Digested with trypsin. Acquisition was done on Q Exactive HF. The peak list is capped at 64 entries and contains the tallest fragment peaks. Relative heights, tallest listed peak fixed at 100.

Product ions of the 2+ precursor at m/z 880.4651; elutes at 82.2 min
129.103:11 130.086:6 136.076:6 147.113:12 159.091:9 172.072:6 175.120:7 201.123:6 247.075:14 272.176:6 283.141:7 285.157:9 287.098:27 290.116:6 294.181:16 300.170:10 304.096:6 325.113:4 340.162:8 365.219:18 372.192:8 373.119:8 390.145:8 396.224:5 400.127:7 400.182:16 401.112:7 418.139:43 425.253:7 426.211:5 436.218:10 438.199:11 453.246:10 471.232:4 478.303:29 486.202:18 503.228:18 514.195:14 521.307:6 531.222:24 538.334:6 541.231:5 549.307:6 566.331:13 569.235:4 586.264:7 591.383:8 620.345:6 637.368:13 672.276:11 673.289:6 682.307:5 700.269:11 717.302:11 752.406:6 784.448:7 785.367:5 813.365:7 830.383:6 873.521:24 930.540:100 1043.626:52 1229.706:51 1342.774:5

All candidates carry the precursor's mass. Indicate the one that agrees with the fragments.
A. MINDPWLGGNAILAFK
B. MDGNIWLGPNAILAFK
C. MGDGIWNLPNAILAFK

The answer is MDGNIWLGPNAILAFK, option B.

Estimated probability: 99%
Peak identities: y(1) 147.113, y(2) 294.181, y(3) 365.219, y(4) 478.303, y(5) 591.383, y(8) 873.521, y(9) 930.540, y(10) 1043.626, y(11) 1229.706, y(12) 1342.774, b(2) 247.075, b(3) 304.096, b(4) 418.139, b(5) 531.222, b(6) 717.302, b(7) 830.383, y(1)-H2O 129.103, y(1)-NH3 130.086, b(4)-H2O 400.127, b(4)-NH3 401.112, b(5)-NH3 514.195, b(6)-NH3 700.269, b(7)-NH3 813.365, a(4) 390.145, a(5) 503.228, GN internal 172.072, IW-CO internal 272.176, PNA internal 283.141, GNI internal 285.157, DGN internal 287.098, IW internal 300.170, GPNA internal 340.162, PNAI internal 396.224, DGNI internal 400.182, GNIW internal 471.232, Imm-W 159.091